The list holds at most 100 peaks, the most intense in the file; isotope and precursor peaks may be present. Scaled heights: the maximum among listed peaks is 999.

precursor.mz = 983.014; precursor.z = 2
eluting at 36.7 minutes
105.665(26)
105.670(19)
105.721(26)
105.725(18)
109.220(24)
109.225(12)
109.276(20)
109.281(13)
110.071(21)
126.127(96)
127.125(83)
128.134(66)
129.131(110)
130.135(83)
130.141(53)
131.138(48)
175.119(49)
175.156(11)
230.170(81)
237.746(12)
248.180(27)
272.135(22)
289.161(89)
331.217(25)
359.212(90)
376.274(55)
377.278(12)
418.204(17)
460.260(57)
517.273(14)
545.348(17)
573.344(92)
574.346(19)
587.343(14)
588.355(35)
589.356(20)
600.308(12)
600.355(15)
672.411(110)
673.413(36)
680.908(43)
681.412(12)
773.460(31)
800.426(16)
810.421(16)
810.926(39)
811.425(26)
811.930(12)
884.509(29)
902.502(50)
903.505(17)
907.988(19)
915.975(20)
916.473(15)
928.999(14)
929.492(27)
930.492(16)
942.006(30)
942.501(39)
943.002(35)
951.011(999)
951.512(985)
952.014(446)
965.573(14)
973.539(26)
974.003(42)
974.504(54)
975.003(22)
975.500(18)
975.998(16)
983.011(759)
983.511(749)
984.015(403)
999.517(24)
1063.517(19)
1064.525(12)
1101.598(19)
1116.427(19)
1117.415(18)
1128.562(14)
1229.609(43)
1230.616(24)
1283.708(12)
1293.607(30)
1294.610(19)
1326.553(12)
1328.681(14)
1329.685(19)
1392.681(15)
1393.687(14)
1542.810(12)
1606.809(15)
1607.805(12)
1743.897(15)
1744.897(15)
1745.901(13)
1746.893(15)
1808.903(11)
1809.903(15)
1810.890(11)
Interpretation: [TMT6plex]-ETLVTEAQSLM[Oxidation]VENR (0.99)
Modified residues: a TMT 6/10/11-plex tag on the N-terminus and oxidation on M11 | Elemental formula: C79[13C]4H142N21[15N]O30S | Bond coverage: 12 of 14 | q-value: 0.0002 | Residues the ladder does not order: S9-M11
Ions assigned:
  126.127 tag reporter
  127.125 tag reporter
  128.134 tag reporter
  129.131 tag reporter
  130.135 tag reporter
  130.141 tag reporter
  131.138 tag reporter
  175.119 y1
  230.170 intact tag
  272.135 y2-NH3
  289.161 y2
  331.217 a1
  359.212 b1
  418.204 y3
  460.260 b2
  517.273 y4
  545.348 a3
  573.344 b3
  574.346 b3 iso1
  600.308 y5-CH4SO
  672.411 b4
  673.413 b4 iso1
  773.460 b5
  800.426 y7-CH4SO
  902.502 b6
  903.505 b6 iso1
  951.011 precursor-CH4SO^2
  951.512 precursor-CH4SO^2 iso1
  952.014 precursor-CH4SO^2 iso2
  973.539 b7
  974.003 precursor-H2O^2
  974.504 precursor-H2O^2 iso1
  975.003 precursor-H2O^2 iso2
  975.500 precursor-H2O^2 iso3
  983.011 precursor^2
  983.511 precursor^2 iso1
  984.015 precursor^2 iso2
  999.517 y9-CH4SO
  1063.517 y9
  1064.525 y9 iso1
  1101.598 b8
  1128.562 y10-CH4SO
  1229.609 y11-CH4SO
  1230.616 y11-CH4SO iso1
  1283.708 b10-H2O
  1293.607 y11
  1294.610 y11 iso1
  1328.681 y12-CH4SO
  1329.685 y12-CH4SO iso1
  1392.681 y12
  1393.687 y12 iso1
  1542.810 y14-CH4SO
  1606.809 y14
  1607.805 y14 iso1

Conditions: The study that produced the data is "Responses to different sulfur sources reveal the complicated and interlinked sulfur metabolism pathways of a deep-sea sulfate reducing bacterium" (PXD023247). This one is from Oceanidesulfovibrio marinus. Conditions of this sample: run type: fraction series; strain: CS1; material: cells. The protease here was trypsin. The instrument was Q Exactive Plus, and the fragmentation method was HCD.